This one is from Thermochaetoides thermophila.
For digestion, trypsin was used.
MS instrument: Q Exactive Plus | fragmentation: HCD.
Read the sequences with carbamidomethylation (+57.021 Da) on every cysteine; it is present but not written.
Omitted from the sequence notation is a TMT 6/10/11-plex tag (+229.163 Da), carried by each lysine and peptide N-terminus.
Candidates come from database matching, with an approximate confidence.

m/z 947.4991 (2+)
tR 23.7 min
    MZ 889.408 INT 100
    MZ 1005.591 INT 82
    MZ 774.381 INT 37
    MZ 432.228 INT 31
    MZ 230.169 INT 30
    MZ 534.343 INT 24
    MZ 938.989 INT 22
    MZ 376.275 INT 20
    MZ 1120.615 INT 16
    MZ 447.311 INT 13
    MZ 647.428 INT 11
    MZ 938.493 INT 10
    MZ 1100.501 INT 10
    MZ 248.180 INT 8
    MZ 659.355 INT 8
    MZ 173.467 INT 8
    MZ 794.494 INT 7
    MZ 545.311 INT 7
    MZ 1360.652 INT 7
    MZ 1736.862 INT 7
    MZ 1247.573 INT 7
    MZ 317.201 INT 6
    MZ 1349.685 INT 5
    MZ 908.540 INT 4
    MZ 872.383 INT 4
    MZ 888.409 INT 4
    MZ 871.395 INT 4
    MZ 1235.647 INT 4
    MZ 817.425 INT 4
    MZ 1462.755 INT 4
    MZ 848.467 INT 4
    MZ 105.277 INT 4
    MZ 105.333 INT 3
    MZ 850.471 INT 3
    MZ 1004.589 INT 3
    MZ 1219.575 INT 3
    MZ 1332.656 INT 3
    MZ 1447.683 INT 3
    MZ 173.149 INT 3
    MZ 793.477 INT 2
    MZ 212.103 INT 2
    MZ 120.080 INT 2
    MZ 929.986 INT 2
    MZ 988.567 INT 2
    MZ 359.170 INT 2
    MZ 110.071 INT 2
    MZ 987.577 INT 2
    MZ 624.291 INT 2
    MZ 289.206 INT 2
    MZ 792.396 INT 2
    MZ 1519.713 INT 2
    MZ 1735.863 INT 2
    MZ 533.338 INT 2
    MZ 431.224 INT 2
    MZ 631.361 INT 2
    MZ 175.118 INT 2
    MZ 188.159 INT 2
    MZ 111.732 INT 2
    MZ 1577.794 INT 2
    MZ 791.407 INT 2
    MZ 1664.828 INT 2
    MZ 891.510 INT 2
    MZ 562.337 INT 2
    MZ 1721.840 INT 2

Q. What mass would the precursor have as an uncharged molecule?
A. (m/z − 1.00728) × 2 = 1892.984 Da.

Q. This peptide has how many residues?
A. A total of 13 residues.

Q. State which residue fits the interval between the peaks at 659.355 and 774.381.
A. A gap of 115.026 fits aspartate (D), residue mass 115.027.

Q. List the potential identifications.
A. SDLNDDPNFLSAK, 99%

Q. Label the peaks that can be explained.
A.
120.080 → immonium F
212.103 → internal PN
230.169 → intact tag
289.206 → a1
317.201 → b1
359.170 → internal PNF
376.275 → y1
432.228 → b2
447.311 → y2
534.343 → y3
545.311 → b3
631.361 → a4
647.428 → y4
659.355 → b4
774.381 → b5
794.494 → y5
871.395 → b6-18
872.383 → b6-17
889.408 → b6
891.510 → y6-17
908.540 → y6
938.493 → p-18^2
938.989 → p-17^2
987.577 → y7-18
988.567 → y7-17
1005.591 → y7
1100.501 → b8
1120.615 → y8
1219.575 → a9
1235.647 → y9
1247.573 → b9
1332.656 → y10-17
1349.685 → y10
1360.652 → b10
1447.683 → b11
1577.794 → y12

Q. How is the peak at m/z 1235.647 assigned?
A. The ion y9 gives the peak at m/z 1235.647; it corresponds to the last 9 residues (DDPNFLSAK), charge 1+.

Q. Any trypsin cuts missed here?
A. It has none.

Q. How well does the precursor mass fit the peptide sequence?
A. The deviation from the calculated m/z of 947.5016 is -2.6 ppm.